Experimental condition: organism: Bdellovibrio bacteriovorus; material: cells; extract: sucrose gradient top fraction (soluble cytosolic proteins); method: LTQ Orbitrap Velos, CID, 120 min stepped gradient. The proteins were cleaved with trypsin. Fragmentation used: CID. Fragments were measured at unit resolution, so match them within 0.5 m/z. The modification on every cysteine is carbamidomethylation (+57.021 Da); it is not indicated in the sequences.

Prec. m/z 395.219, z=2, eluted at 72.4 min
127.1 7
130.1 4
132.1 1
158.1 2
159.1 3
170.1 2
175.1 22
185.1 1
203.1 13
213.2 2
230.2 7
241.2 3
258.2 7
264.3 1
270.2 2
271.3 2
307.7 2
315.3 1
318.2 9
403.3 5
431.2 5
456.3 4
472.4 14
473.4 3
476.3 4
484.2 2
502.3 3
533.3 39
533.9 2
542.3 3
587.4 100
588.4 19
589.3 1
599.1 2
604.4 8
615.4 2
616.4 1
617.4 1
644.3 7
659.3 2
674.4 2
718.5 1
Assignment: AMDIALR
Assignment confidence: low, 50%
Other possibilities: AMDIAIR, low, 50%
Observed mass: 788.423 Da
Labelled peaks, taking the likeliest candidate: a2 or y1 = 175.1 | b2 = 203.1 | b3 = 318.2 | a4 = 403.3 | b4 = 431.2 | y4 = 472.4 | y4 isotope = 473.4 | b5 = 502.3 | y5 = 587.4 | y5 isotope = 588.4 | b6 = 615.4